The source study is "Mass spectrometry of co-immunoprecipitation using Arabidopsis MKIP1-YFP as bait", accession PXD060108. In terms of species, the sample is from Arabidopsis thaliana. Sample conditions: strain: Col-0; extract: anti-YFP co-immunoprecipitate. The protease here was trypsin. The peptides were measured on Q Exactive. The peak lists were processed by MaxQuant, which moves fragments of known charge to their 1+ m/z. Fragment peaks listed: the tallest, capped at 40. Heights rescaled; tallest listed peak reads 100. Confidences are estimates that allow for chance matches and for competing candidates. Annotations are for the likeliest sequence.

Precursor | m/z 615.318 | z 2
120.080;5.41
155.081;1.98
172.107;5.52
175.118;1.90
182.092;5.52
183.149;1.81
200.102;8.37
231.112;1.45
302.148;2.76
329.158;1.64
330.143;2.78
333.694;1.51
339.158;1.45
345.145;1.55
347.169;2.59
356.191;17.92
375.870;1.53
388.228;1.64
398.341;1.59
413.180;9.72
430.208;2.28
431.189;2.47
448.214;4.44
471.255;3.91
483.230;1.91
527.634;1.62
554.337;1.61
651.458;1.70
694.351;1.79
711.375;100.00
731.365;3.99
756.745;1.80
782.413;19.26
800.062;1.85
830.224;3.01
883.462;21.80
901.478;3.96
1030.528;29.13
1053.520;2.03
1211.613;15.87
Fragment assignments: y6 = 711.375 | y9 = 1030.528 | y8 = 883.462 | y7 = 782.413 | y6^2 = 356.191 | b2 = 200.102 | a2 = 172.107 | b2-18 = 182.092 | Imm-F = 120.080 | b4 = 448.214 | b3-17 = 330.143 | b3 = 347.169 | b4-17 = 431.189 | b4-18 = 430.208 | y1 = 175.118 | y6-17 = 694.351 | y3 = 388.228 | b3-18 = 329.158
Leading candidate: QAFTAPPENVR
Reliability: 99%
PTMs: none; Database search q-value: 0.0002; Neutral mass: 1228.621 Da; Residues the ladder does not order: Q1-A2, P6-E8, N9-V10